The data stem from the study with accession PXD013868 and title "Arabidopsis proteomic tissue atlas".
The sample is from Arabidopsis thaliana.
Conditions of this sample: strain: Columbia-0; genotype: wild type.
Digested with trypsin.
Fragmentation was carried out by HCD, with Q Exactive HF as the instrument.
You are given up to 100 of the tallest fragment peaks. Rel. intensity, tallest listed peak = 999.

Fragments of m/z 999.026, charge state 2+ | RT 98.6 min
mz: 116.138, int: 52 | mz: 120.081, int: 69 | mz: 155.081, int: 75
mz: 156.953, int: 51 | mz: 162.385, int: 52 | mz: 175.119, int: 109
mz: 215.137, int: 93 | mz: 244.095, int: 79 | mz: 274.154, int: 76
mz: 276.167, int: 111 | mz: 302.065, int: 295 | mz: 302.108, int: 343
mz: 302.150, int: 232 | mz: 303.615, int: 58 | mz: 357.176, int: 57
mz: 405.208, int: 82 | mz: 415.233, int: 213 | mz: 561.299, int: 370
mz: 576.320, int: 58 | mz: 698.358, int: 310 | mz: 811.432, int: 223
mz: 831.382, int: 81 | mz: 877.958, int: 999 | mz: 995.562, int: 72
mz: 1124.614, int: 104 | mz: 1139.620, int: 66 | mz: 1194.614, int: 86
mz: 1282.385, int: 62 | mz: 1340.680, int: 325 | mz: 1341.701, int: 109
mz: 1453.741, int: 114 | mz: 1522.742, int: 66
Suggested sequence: ELPGFISEEALLHGVETR
Assignment confidence: good
Molecular formula: C89H141N23O29
Monoisotopic mass: 1996.0266 Da
Bond coverage: 10 of 17
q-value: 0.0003
Order not shown by the fragments: E1-L2, P3-I6, S7-E8, A10-L11, G14-V15
Ions assigned:
mz,ion
120.081,imm. F
155.081,internal-PG
175.119,y1
215.137,a2
276.167,y2
302.150,internal-PGF
405.208,y3
415.233,internal-LPGF
561.299,y5
698.358,y6
811.432,y7
877.958,y16²⁺
995.562,y9
1124.614,y10
1340.680,y12